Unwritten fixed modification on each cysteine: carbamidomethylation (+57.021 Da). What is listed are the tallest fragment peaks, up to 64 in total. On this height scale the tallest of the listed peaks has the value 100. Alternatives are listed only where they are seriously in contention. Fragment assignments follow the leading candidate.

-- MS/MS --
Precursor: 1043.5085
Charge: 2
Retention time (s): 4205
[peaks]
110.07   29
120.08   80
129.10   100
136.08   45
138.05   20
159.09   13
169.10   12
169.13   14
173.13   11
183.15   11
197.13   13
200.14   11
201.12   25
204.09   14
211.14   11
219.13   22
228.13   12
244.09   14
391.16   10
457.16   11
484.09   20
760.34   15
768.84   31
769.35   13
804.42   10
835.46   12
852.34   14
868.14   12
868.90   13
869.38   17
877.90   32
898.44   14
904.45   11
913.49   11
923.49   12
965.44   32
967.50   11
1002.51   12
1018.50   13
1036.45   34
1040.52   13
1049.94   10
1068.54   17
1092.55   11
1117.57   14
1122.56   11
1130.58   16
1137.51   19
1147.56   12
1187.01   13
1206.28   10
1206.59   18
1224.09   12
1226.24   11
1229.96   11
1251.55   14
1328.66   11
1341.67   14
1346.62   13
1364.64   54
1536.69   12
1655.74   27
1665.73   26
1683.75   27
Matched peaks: imm. H (110.07), imm. F (120.08), int. PA (169.10), int. NL-CO (200.14), y2-H2O (201.12), y2 (219.13), int. NL (228.13), b2 (244.09), int. GDFA (391.16), b15-NH3^2+ (760.34), b15^2+ (768.84), y8 (835.46), b8 (852.34), b17-H2O^2+ (868.90), b17-NH3^2+ (869.38), b17^2+ (877.90), b9 (965.44), b10 (1036.45), b11 (1137.51), b12 (1251.55), b13-H2O (1346.62), b13 (1364.64), b15 (1536.69), b16-H2O (1665.73), b16 (1683.75)
Assignment: DQSPASHEIATNLGDFAISL - 0.99
Theoretical neutral mass: 2085.0015 Da; Mass error: +0.5 ppm; Matched intensity: 48%; Bonds covered: 11 of 19; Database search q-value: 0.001

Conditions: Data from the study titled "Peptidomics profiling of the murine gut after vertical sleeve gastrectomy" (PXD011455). Organism(s): Mus musculus. The sample: extract: 80% acetonitrile supernatant, HLB solid phase extraction, reduced and alkylated peptides. The peptides under study were measured in the absence of a protease digestion step. The data come from Q Exactive.